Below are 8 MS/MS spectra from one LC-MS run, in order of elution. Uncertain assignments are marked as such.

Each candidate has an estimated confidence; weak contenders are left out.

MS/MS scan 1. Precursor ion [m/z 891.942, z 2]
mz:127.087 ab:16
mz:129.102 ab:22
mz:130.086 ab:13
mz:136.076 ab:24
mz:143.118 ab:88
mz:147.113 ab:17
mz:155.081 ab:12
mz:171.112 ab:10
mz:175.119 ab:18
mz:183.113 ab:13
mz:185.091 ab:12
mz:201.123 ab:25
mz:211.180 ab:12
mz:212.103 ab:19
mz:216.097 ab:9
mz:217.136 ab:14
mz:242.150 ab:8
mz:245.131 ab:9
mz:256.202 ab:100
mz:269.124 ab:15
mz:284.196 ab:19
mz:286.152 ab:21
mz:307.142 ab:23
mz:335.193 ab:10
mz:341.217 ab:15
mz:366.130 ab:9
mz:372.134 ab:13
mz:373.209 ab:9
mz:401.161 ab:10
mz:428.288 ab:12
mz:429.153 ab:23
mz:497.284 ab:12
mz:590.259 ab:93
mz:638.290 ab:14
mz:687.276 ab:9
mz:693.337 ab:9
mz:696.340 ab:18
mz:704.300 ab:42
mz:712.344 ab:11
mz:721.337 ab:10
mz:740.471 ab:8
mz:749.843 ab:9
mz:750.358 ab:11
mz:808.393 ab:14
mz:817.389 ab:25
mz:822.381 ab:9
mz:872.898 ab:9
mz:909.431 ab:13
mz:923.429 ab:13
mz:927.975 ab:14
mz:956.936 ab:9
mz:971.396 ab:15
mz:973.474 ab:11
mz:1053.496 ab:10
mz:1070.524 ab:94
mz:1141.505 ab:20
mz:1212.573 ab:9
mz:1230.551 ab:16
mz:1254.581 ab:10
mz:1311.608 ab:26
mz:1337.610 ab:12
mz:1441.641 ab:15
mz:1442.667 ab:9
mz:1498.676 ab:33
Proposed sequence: TTGLVGLAVC[Carbamidomethyl]DTPH[Carbamidomethyl]ER
Probability correct: 0.35
Measured neutral mass: 1781.869 Da
Explained peaks: y1 at 175.119; b2-18 at 185.091; y2-18 at 286.152; b4 at 373.209; y5 at 696.340; y7 at 971.396; y9 at 1141.505; y10 at 1254.581; y11 at 1311.608

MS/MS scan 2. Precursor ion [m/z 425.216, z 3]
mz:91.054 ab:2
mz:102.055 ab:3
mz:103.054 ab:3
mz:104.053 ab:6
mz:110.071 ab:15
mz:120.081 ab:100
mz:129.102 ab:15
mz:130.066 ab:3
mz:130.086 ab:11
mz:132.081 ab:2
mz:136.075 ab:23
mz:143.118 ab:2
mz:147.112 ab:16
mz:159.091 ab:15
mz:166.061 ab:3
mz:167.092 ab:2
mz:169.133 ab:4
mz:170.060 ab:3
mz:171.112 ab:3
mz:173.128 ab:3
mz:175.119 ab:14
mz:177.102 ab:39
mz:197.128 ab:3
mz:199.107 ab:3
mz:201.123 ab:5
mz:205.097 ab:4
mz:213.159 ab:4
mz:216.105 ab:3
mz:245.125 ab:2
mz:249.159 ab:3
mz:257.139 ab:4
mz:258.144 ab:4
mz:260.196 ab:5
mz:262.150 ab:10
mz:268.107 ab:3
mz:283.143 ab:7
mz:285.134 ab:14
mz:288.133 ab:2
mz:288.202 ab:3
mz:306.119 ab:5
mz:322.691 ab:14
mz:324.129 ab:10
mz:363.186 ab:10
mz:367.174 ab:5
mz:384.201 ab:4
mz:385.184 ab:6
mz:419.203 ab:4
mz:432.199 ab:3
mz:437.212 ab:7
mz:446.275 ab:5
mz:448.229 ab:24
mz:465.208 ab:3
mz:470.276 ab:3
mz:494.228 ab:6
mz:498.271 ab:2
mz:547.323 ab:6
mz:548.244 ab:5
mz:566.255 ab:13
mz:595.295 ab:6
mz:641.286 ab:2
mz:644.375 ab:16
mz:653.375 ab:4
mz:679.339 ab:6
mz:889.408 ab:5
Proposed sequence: EH[Carbamidomethyl]LELFWSR
Probability correct: 0.45
Other contenders: [Carbamidomethyl]-EHLELFWSR, probability 0.25
Measured neutral mass: 1272.626 Da
Explained peaks, taking the likeliest candidate: a1 at 102.055; immonium H at 110.071; immonium F at 120.081; immonium W at 159.091; y1 at 175.119; y3-17^2+ at 216.105; y2-17 at 245.125; y2 at 262.150; b2-18 at 306.119; b2 at 324.129; b3-18 at 419.203; b3 at 437.212; y3 at 448.229; b4-18 at 548.244; b4 at 566.255; y4 at 595.295; b5 at 679.339

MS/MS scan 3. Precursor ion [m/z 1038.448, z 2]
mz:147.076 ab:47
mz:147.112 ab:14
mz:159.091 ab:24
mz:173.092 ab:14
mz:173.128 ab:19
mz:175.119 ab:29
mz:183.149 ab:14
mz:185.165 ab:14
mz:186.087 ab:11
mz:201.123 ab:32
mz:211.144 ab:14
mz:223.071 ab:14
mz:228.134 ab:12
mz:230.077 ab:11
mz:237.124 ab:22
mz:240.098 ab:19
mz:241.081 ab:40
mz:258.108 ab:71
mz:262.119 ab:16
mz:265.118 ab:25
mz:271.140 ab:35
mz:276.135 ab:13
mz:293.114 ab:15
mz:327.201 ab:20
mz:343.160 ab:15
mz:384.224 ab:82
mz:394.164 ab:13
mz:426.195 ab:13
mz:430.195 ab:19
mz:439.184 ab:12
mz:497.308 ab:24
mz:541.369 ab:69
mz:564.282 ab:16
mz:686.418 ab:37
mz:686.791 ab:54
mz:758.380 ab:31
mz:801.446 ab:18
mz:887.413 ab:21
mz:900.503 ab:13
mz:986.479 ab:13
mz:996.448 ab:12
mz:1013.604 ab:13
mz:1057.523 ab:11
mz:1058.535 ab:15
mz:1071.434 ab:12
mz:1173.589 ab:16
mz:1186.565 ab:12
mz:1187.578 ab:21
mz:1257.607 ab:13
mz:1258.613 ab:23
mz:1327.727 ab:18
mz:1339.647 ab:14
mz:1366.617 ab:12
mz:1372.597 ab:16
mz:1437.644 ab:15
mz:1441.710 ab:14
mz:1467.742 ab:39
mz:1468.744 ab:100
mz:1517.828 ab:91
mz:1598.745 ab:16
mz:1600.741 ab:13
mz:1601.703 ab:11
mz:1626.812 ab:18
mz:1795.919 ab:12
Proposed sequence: TVNDLEDSYGQQWTYEQ
Probability correct: 0.40
Measured neutral mass: 2074.881 Da
Explained peaks: y1 at 147.076; immonium W at 159.091; a2 at 173.128; b2 at 201.123; y2-18 at 258.108; b4 at 430.195; y3 at 439.184

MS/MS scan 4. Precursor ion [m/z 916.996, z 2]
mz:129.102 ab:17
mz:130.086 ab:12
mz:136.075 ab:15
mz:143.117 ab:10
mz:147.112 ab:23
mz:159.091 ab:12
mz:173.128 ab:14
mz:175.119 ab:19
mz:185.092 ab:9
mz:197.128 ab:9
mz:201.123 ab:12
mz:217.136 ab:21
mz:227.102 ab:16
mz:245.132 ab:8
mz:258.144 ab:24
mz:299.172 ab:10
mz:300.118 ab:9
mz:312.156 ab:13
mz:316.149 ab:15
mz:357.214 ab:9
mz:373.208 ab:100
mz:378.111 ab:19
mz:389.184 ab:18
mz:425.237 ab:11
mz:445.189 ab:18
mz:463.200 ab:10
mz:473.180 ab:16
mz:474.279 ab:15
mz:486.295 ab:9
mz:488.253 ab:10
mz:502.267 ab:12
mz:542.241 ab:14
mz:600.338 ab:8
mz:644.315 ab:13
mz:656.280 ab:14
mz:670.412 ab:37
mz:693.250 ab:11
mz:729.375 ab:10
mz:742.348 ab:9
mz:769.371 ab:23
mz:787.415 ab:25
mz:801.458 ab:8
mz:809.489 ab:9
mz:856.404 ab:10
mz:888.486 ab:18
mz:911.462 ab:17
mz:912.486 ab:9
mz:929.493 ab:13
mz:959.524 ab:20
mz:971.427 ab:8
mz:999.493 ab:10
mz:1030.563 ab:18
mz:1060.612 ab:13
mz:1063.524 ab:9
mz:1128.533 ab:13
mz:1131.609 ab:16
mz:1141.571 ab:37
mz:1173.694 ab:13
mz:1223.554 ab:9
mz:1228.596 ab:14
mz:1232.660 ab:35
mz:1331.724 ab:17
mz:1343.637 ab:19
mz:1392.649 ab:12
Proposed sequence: MISGLVTTAASMPVDIVK
Probability correct: 0.99
Molecular formula: C80H141N19O25S2; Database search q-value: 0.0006; Measured neutral mass: 1831.977 Da
Explained peaks: y1-18 at 129.102; y1-17 at 130.086; y1 at 147.112; a2 at 217.136; b2 at 245.132; ISG internal at 258.144; PVD internal at 312.156; SGLV internal at 357.214; VTTA internal at 373.208; b4 at 389.184; PVDI internal at 425.237; b5 at 502.267; y6 at 670.412; y7 at 801.458; y8 at 888.486; y9 at 959.524; y10 at 1030.563; y11 at 1131.609; y12 at 1232.660; y13 at 1331.724

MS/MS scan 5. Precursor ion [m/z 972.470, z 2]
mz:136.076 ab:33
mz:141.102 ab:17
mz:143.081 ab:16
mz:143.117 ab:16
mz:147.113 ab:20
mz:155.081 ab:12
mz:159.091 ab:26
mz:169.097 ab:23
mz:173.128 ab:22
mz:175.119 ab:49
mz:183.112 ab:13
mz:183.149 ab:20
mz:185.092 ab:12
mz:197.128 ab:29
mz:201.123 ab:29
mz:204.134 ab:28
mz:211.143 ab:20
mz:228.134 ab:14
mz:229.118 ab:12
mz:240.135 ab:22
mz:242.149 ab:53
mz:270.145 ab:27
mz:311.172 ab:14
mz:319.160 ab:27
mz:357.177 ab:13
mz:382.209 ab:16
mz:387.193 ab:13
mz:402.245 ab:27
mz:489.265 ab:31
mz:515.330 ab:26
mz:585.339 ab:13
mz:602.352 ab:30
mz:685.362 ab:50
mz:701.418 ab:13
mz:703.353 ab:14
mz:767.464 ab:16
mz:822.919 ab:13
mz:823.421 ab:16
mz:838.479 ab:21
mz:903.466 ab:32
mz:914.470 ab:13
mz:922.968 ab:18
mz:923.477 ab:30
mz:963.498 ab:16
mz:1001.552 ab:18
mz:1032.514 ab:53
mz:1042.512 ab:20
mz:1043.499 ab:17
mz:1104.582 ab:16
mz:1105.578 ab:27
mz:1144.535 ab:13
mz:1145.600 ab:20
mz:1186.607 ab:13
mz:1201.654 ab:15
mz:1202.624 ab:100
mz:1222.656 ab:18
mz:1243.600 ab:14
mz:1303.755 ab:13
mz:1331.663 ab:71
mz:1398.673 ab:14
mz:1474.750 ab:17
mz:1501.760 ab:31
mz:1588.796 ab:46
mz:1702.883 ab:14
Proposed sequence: no peptide assigned
Measured neutral mass: 1942.925 Da

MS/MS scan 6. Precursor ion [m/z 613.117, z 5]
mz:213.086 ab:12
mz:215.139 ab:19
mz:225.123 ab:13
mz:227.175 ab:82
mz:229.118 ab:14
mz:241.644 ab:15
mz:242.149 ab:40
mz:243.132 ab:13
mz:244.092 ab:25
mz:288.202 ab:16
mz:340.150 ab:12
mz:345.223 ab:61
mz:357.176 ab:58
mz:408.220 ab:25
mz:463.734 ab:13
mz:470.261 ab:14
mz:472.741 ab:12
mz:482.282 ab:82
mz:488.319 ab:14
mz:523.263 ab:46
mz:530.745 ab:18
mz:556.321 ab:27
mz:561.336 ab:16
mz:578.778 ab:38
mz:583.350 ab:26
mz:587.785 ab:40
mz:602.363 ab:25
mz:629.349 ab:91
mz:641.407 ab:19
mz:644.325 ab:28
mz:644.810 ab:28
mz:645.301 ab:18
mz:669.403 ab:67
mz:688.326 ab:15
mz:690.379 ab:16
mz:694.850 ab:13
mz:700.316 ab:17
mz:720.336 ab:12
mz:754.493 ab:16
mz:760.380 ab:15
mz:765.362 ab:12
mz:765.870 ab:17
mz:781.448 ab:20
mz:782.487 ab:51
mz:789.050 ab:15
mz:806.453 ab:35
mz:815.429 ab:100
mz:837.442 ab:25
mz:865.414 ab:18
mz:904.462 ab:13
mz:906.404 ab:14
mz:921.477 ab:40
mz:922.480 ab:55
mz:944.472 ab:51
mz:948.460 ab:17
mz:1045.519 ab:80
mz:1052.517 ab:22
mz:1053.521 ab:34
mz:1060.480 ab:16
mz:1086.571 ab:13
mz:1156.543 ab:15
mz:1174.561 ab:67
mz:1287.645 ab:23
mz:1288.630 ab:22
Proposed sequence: ILLQDLSSSAHHLAN[Deamidated]ATLETEWFHGLR via the M+1 peak
Probability correct: 0.85
Molecular formula: C137H210N38O42; Measured neutral mass: 3060.549 Da (M+1 peak)
Explained peaks: TL internal at 215.139; LE-18 internal at 225.123; b2 at 227.175; DL internal at 229.118; y4^2+ at 241.644; LQ internal at 242.149; LE internal at 243.132; QD internal at 244.092; y2 at 288.202; y3 at 345.223; LQD internal at 357.176; y6^2+ at 408.220; y7-18^2+ at 463.734; LLQD internal at 470.261; y7^2+ at 472.741; y4 at 482.282; y8^2+ at 523.263; y9-18^2+ at 578.778; b5 at 583.350; y9^2+ at 587.785; y5 at 629.349; y10^2+ at 644.325; y11^2+ at 694.850; y21^3+ at 789.050; y6 at 815.429; y7 at 944.472; y8 at 1045.519; y18^2+ at 1052.517; y9-18 at 1156.543; y9 at 1174.561; y10 at 1287.645

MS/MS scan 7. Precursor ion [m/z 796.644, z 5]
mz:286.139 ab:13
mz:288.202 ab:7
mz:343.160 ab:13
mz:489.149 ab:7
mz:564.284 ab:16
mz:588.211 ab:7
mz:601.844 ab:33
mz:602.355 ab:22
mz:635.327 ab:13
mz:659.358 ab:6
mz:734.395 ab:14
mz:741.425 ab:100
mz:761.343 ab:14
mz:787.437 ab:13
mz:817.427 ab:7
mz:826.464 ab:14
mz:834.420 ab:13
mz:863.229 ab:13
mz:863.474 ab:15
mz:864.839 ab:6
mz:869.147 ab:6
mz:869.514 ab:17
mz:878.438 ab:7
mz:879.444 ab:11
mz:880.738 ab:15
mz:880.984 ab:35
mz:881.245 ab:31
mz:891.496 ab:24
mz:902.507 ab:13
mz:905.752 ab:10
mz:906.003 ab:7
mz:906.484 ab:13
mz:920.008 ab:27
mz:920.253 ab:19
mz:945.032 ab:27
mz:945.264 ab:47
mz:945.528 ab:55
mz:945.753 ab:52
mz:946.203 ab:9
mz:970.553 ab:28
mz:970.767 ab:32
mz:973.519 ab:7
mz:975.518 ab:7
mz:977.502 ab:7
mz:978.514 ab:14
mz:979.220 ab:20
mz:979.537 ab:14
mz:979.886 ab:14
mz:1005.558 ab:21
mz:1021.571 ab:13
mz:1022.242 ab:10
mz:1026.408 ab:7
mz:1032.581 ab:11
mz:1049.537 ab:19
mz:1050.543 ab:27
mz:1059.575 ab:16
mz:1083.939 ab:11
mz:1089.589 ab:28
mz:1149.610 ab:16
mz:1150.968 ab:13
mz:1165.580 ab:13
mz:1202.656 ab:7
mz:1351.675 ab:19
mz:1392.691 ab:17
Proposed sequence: VTTGVAAEWKVMNILHRIASQVAALDLGYKPGVEAIR via the M+2 peak
Probability correct: 0.85
Molecular formula: C179H294N50O50S; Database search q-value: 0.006; Measured neutral mass: 3978.184 Da (M+2 peak)
Explained peaks: DLG internal at 286.139; y2 at 288.202; y11^2+ at 601.844; y12^2+ at 659.358; y7 at 741.425; y23^3+ at 826.464; y8 at 869.514; y17-18^2+ at 891.496; y19^2+ at 979.537; y28^3+ at 1021.571; y9 at 1032.581; y10 at 1089.589

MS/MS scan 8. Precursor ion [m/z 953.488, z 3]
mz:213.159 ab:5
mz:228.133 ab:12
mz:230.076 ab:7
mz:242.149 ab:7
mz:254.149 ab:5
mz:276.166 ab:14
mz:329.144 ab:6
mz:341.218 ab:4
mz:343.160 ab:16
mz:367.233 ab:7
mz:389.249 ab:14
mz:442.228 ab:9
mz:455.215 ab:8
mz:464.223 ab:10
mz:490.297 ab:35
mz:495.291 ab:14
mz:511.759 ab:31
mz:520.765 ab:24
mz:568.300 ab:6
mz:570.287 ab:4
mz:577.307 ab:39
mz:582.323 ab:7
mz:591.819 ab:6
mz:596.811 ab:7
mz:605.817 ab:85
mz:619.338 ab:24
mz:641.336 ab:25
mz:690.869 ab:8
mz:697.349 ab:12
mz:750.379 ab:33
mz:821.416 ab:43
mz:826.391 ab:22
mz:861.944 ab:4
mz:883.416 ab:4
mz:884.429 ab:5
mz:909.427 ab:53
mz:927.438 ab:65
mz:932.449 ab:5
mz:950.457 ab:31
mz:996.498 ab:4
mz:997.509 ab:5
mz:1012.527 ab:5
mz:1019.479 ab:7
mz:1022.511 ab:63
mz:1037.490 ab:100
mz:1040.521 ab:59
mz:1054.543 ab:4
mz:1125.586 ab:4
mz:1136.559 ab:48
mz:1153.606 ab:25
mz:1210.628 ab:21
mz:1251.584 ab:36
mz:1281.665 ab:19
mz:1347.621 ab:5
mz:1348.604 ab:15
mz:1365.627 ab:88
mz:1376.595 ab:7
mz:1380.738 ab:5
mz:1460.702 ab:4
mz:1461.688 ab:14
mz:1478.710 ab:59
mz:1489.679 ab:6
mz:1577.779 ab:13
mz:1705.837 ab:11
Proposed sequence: no confident match
Measured neutral mass: 2857.442 Da

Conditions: The sample originates from Mus musculus. Sample details: genotype: wild type. enzyme=trypsin. Instrument and fragmentation method: Q Exactive Plus, HCD.